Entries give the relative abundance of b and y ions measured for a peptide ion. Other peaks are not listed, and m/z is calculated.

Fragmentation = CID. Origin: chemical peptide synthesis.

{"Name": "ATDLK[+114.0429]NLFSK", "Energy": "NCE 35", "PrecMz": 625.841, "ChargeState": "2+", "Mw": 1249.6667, "mz": [234.1448, 288.1190, 381.2133, 401.2031, 425.7427, 482.2847, 494.2973, 539.7982, 590.3220, 608.3402, 643.3409, 757.3839, 850.4781, 870.4680, 963.5622, 1017.5364, 1078.5891, 1104.5684], "intensity": [22, 21, 42, 11, 11, 35, 21, 100, 27, 91, 26, 9, 61, 44, 16, 36, 19, 14], "assignment": ["y2", "b3", "y3", "b4", "y6^2", "y7^2", "y4", "y8^2", "y9^2", "y5", "b5", "b6", "y6", "b7", "y7", "b8", "y8", "b9"]}

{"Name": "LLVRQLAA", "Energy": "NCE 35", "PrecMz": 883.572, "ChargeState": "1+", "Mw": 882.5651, "mz": [326.2438, 402.2347, 482.3449, 558.3358, 610.4035, 657.4042, 723.4875, 770.4883, 794.5247], "intensity": [5, 2, 71, 10, 23, 16, 28, 16, 100], "assignment": ["b3", "y4", "b4", "y5", "b5", "y6", "b6", "y7", "b7"]}